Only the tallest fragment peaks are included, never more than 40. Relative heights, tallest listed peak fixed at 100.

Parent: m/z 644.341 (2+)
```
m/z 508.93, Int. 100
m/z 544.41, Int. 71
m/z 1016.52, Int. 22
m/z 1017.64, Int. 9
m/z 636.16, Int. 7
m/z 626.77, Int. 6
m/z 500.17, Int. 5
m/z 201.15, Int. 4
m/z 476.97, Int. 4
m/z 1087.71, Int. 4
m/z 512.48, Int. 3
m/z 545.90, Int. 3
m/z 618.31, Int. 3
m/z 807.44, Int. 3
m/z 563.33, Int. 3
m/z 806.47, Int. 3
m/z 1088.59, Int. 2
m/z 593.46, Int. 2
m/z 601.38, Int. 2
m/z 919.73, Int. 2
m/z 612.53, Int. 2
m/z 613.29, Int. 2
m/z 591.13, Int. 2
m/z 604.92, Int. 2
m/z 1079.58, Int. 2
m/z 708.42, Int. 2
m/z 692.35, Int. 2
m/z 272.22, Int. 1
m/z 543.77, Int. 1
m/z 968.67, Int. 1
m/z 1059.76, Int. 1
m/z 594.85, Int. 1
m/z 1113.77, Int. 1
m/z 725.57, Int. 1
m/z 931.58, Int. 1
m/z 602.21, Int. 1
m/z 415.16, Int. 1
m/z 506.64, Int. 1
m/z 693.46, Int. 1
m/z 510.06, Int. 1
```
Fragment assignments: 201.15 is b2, 508.93 is y8^2, 544.41 is y9^2, 563.33 is y4, 806.47 is y6, 1016.52 is y8, 1017.64 is y8+i, 1087.71 is y9, 1088.59 is y9+i
Peptide call: TVAPLNEM[Oxidation]IQR, probability 0.99
Modifications: oxidation on M8
Calculated mass: 1286.6653 Da
Intensity explained: 76%
Bonds covered: 4 of 10
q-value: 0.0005
Protein match: Vitellogenin-1 (Yp1, P02843)
Taxon: Drosophila melanogaster
Observed mass: 1286.667 Da
Order not shown by the fragments: T1-V2, P4-L5, N6-E7, M8-R11

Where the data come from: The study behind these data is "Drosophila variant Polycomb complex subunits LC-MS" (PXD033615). Organism of origin: Drosophila melanogaster. Formaldehyde-crosslinked nuclear extracts from 12-24 h embryos; tandem IgG and streptavidin affinity purification of tagged baits; on-bead trypsin digestion; C18 StageTip desalting; LC-MS/MS on Orbitrap Velos Pro, Elite or Exploris 480. Recorded for this sample: material: embryo nuclear extract; time: 12 to 24 h embryos; treatment: bait Ez and Jarid2 (split-tag); genotype: split-tag transgenic line; method: split-tag affinity purification. Digestion enzyme: trypsin. Note that fragmentation was by CID. The fragment scans are low resolution (about ±0.5 m/z).